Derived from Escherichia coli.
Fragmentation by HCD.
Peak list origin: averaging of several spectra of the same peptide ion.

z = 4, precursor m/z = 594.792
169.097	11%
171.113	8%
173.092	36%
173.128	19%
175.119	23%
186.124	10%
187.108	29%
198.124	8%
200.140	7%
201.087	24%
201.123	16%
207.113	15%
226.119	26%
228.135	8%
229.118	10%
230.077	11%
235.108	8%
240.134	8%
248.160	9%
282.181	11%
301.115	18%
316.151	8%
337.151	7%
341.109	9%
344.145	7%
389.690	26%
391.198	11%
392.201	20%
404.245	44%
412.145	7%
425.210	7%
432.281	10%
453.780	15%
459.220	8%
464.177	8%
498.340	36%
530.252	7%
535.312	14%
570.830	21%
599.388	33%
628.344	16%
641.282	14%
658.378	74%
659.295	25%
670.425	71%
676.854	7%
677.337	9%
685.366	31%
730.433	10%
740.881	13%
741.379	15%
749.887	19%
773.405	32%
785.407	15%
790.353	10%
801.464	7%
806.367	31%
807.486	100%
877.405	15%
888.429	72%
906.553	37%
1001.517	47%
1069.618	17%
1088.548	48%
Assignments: 807.486 y7+ | 670.425 y6+ | 1088.548 y19++ | 404.245 y7++ | 906.553 y8+ | 498.340 y4+ | 173.092 a2+ | 599.388 y5+ | 685.366 y12++ | 659.295 b18+++ | 201.087 b2+ | 175.119 y1+ | 570.830 y10++ | 749.887 y13++ | 301.115 internal NDA | 1069.618 y9+ | 628.344 y11++ | 741.379 y13-NH3++ | 785.407 y14++ | 453.780 y8++ | 207.113 internal AY-CO | 535.312 y9++ | 740.881 y13-H2O++ | 230.077 internal ND | 235.108 internal AY | 464.177 internal NDAY | 676.854 y12-NH3++
Proposed sequence: AEGK(cm)SEFAENDAYVHATPLIR
Confidence: very high
Modifications: carboxymethylation on K4
Theoretical neutral mass: 2375.1394 Da
Matched intensity: 53%
Bonds covered: 14 of 20
From protein: Dihydrolipoyllysine-residue acetyltransferase component of pyruvate dehydrogenase complex (aceF, P06959)
Taxon: Escherichia coli
Order not shown by the fragments: A1-E2, G3-F7